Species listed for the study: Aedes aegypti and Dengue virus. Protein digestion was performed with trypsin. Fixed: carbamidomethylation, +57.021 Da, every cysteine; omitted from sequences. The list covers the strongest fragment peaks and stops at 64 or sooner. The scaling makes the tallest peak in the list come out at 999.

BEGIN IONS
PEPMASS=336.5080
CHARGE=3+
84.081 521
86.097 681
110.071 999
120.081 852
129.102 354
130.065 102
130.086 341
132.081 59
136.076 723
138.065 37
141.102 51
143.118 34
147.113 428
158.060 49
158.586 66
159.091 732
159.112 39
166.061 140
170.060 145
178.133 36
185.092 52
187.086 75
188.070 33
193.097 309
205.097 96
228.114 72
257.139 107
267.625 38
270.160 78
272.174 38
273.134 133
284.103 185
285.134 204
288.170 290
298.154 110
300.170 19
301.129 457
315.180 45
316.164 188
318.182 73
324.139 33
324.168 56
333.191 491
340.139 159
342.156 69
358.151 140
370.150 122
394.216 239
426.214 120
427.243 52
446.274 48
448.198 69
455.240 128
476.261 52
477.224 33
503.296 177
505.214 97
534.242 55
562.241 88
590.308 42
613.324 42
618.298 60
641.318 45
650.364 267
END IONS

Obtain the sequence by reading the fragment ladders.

The 3+ precursor at m/z 336.5080 corresponds to a neutral mass of 1006.502 Da.

y ladder as read from the C-terminus, with water plus a proton (19.018) as the base:
y1 147.113: +128.095 = K
y2 333.191: +186.078 = W
y3 446.274: +113.083 = L/I
y4 503.296: +57.022 = G
y5 650.364: +147.068 = F
From the last y ion to the intact peptide (MH+): 357.15 = a gap (residues unknown)

Beginning at a proton (1.007), read the b ions from the N-terminus:
b? 358.151: +357.144 = a gap (residues unknown)
b? 505.214: +147.063 = F
b? 562.241: +57.027 = G
Step from the last b ion to MH+ less water: 427.26 = a gap (residues unknown)

Sequence with mass gaps: [357.144]FGLWK. L is written for L/I.

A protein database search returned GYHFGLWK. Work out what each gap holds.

Gap 357.144 -> GYH (357.144)
Whole peptide: calculated 1006.502 Da, measured 1006.502.

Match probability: 0.99
Identified fragments: {"imm K-NH3": 84.081, "imm L/I": 86.097, "imm H": 110.071, "imm F": 120.081, "y1-H2O": 129.102, "y1-NH3": 130.086, "imm Y": 136.076, "y1": 147.113, "y2-NH3^2": 158.586, "imm W": 159.091, "a2": 193.097, "internal FG": 205.097, "internal HF-CO": 257.139, "internal LW-CO": 272.174, "internal YH-CO": 273.134, "internal HF": 285.134, "internal LW": 300.170, "internal YH": 301.129, "y2-H2O": 315.180, "y2-NH3": 316.164, "internal FGL": 318.182, "y2": 333.191, "b3-H2O": 340.139, "internal HFG": 342.156, "b3": 358.151, "y6^2": 394.216, "y3": 446.274, "internal YHF": 448.198, "internal HFGL": 455.240, "a4": 477.224, "y4": 503.296, "b4": 505.214, "a5": 534.242, "b5": 562.241, "y5": 650.364}